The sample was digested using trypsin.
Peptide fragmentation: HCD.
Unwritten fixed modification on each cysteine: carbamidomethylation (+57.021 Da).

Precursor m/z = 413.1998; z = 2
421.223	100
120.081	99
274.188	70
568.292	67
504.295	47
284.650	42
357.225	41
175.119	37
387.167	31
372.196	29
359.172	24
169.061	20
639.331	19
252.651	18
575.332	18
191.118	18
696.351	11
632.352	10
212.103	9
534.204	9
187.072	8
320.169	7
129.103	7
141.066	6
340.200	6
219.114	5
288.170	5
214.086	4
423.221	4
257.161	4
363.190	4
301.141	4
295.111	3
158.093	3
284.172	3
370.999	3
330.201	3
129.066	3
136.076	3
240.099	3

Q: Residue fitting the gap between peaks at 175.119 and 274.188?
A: The distance between the peaks is 99.069, which fits the residue mass of valine (V), 99.068.

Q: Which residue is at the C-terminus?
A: R (arginine).

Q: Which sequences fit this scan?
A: EGAFM(ox)VR
ID confidence: 99%

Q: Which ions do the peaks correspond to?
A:
| m/z | ion |
|---|---|
| 120.081 | immonium F |
| 129.066 | int(GA) |
| 158.093 | y1-NH3 |
| 169.061 | b2-H2O |
| 175.119 | y1 |
| 187.072 | b2 |
| 191.118 | int(AF-CO) |
| 219.114 | int(AF) |
| 240.099 | b3-H2O |
| 252.651 | y4-CH4SO 2+ |
| 257.161 | y2-NH3 |
| 274.188 | y2 |
| 284.650 | y4 2+ |
| 288.170 | y5-CH4SO 2+ |
| 295.111 | int(FM(ox)) |
| 320.169 | y5 2+ |
| 357.225 | y3-CH4SO |
| 387.167 | b4-H2O |
| 421.223 | y3 |
| 504.295 | y4-CH4SO |
| 534.204 | b5-H2O |
| 568.292 | y4 |
| 575.332 | y5-CH4SO |
| 632.352 | y6-CH4SO |
| 639.331 | y5 |
| 696.351 | y6 |

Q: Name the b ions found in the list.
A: b2.

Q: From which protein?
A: Tyrosine-protein kinase ITK/TSK (ITK, Q08881), residues 259 to 265 (other genes whose proteins hold it: 1).

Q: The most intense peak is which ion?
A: The ion observed at m/z 421.223 is y3. It represents the last 3 residues (MVR), charge 1+.